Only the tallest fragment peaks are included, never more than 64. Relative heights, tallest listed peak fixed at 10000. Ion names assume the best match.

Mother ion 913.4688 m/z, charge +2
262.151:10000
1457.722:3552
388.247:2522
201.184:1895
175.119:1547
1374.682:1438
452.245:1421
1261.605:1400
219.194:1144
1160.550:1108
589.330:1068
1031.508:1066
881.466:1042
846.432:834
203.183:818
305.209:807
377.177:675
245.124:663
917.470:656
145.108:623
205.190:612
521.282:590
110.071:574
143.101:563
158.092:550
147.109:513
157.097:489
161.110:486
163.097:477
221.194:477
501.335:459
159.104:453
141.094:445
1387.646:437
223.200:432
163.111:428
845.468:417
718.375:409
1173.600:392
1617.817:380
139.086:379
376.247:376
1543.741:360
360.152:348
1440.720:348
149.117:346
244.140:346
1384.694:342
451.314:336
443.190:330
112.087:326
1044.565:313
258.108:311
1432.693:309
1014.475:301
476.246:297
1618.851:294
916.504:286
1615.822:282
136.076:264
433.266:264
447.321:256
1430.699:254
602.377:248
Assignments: 175.119 = y1 +R, 262.151 = y2 +S, 377.177 = y3 +D, 476.246 = y4 +V, 589.330 = y5 +L, 718.375 = y6 +E, 846.432 = y7 +Q, 917.470 = y8 +A, 1031.508 = y9 +N, 1160.550 = y10 +E, 1261.605 = y11 +T, 1374.682 = y12 +L, 452.245 = b1 +[+304.2054]-M[+15.9949], 158.092 = y1-17, 244.140 = y2-18, 245.124 = y2-17, 360.152 = y3-17, 1014.475 = y9-17, 501.335 = b2-64, 602.377 = b3-64, 845.468 = b5-64, 916.504 = b6-64, 1044.565 = b7-64, 1173.600 = b8-64, 881.466 = p-64(2+), 258.108 = int(QE), 443.190 = int(ENAQ), 112.087 = immonium R-17
Best candidate: [+304.2054]-M[+15.9949]LTENAQELVDSR
Probability correct: 99%
PTMs: an iTRAQ 8-plex tag on the N-terminus and oxidation on M1
Chemical formula: C68[13C]7H128N21[15N]O28S
Monoisotopic mass: 1824.9194 Da
Cleavages seen: 12 of 12
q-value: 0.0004
Protein: V-type proton ATPase subunit a (PHATRDRAFT_28794, B7G3I2)
Protein positions: 260-272

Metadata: The sample was prepared from Phaeodactylum tricornutum. Recorded for this sample: material: cells. The proteins underwent trypsin digestion. The measurements were made on LTQ Orbitrap Velos.